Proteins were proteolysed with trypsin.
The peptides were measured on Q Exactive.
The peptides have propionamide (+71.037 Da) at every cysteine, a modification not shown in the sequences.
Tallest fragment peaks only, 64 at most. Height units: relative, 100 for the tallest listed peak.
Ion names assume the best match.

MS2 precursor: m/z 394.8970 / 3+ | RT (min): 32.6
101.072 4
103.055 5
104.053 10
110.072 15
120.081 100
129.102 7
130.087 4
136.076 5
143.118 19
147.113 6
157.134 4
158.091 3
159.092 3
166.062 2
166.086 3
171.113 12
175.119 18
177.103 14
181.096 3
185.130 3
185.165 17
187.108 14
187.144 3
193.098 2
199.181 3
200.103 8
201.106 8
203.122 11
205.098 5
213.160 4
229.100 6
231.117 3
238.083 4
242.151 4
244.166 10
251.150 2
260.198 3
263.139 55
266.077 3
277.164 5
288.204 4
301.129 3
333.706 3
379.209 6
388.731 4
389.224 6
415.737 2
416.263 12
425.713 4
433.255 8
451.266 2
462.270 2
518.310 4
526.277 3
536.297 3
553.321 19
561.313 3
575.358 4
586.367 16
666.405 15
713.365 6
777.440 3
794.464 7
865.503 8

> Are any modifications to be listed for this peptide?
No, none.

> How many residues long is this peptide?
10 residues in total.

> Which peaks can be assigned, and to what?
y_1 +R 175.12, y_2 +L 288.20, y_3 +Q 416.26, y_4 +H 553.32, y_4++ 277.16, y_5 +L 666.41, y_5++ 333.71, y_6 +Q 794.46, y_7 +A 865.50, y_7++ 433.26, y_9++ +GL 518.31, b_2 +FG 205.10, y_1-NH3 158.09, y_4-NH3 536.30, y_6-NH3 777.44, a_2 177.10, internal GL-CO 143.12, internal LA-CO 157.13, internal GL 171.11, internal LA 185.13, internal AQ 200.10, internal QL 242.15, internal LH 251.15, internal QLH 379.21, imm. Q 101.07, imm. H 110.07, imm. F 120.08

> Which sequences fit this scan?
FGLAQLHQLR
Confidence: 0.98

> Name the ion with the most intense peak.
m/z 120.081 is assigned as imm. F, that is, the immonium ion of phenylalanine.